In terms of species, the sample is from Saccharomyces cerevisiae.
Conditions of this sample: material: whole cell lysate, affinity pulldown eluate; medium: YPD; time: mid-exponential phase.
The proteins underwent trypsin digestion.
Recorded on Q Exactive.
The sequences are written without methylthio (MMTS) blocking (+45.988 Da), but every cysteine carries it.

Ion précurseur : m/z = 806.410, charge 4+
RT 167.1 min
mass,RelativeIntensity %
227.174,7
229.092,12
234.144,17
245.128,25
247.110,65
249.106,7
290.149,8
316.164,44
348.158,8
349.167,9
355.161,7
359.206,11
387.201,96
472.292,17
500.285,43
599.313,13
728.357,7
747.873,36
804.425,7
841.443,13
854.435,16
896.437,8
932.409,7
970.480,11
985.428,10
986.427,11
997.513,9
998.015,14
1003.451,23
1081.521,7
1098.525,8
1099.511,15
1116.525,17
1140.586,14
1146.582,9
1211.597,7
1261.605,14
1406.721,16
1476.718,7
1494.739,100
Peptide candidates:
#1 NGGLGW[Trp->Kynurenin]DLDAIIPFAAIPEQGIELEHIDSK (0.35)
Peak annotations:
* 227.174 = internal-II
* 229.092 = b3
* 234.144 = y2
* 245.128 = internal-PF
* 290.149 = internal-FAA
* 316.164 = internal-PFA
* 349.167 = y3
* 355.161 = internal-PEQ
* 387.201 = internal-PFAA
* 500.285 = internal-PFAAI
* 599.313 = y5
* 728.357 = y6
* 747.873 = y13^2+
* 841.443 = y7
* 932.409 = b9
* 970.480 = y8
* 985.428 = b10-H2O
* 986.427 = b10-NH3
* 997.513 = y18^2+
* 998.015 = y18^2+ isotope
* 1003.451 = b10
* 1098.525 = b11-H2O
* 1099.511 = b11-NH3
* 1116.525 = b11
* 1140.586 = y10
* 1211.597 = b12-H2O
* 1476.718 = y13-H2O
* 1494.739 = y13